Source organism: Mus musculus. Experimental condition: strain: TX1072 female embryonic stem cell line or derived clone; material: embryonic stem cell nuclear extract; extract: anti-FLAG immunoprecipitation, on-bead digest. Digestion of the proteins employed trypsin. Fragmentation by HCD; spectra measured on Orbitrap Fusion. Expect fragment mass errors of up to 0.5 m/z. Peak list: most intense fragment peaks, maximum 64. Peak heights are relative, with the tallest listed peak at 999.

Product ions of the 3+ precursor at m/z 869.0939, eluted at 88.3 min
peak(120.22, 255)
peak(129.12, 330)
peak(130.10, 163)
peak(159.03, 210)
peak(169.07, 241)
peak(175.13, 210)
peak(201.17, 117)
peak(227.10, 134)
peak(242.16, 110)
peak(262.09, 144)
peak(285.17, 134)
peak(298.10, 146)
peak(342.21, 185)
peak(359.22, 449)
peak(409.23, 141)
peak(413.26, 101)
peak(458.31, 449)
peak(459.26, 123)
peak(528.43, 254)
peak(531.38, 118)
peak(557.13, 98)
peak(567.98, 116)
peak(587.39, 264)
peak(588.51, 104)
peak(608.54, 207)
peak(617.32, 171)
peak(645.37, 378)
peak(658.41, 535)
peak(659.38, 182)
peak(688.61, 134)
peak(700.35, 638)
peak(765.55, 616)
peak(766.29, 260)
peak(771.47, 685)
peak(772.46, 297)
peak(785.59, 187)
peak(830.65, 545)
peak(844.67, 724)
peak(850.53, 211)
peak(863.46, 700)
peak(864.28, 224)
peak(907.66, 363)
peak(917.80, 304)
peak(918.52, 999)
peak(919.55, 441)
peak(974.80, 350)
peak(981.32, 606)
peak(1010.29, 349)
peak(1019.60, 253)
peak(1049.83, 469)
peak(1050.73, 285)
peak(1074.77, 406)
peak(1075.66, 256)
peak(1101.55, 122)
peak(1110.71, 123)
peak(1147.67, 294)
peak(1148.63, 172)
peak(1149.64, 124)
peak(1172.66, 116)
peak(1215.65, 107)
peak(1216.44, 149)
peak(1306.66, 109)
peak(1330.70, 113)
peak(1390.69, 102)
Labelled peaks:
175.13 y1 +R
262.09 y2 +S
359.22 y3 +P
458.31 y4 +V
587.39 y5 +E
658.41 y6 +A
771.47 y7 +L
918.52 y8 +F
528.43 y9²⁺ +H
1215.65 y11 +CG
608.54 y11²⁺
1330.70 y12 +D
850.53 y15²⁺ +IQQ
907.66 y16²⁺ +N
981.32 y17²⁺ +F
1049.83 y18²⁺ +H
700.35 y18³⁺
765.55 y20³⁺ +PV
409.23 b4
645.37 b6 +VH
1019.60 b9 +FNI
1390.69 b12 +QQD
844.67 b15²⁺ +CGH
917.80 b16²⁺ +F
974.80 b17²⁺ +L
1010.29 b18²⁺ +A
1074.77 b19²⁺ +E
1172.66 b21²⁺ +VP
1216.44 b22²⁺ +S
342.21 y3-NH3
1147.67 b10 or y20²⁺
863.46 parent-H2O³⁺
120.22 imm F
459.26 y4 M+1
588.51 y5 M+1
659.38 y6 M+1
772.46 y7 M+1
919.55 y8 M+1
Candidate peptides:
  [-17.0265]-QSLPVHFNIQQDCGHFLAEVPSR (very strong)
Chemical formula: C116H173N33O34S
Theoretical neutral mass: 2604.2543 Da
Backbone bonds with an ion: 18 of 22
Protein match: Inactive tyrosine-protein kinase PEAK1 (Peak1, Q69Z38)
Position in protein: 1368-1390
Organism: Mus musculus
Order taken from the database: Q1-L3, C13-G14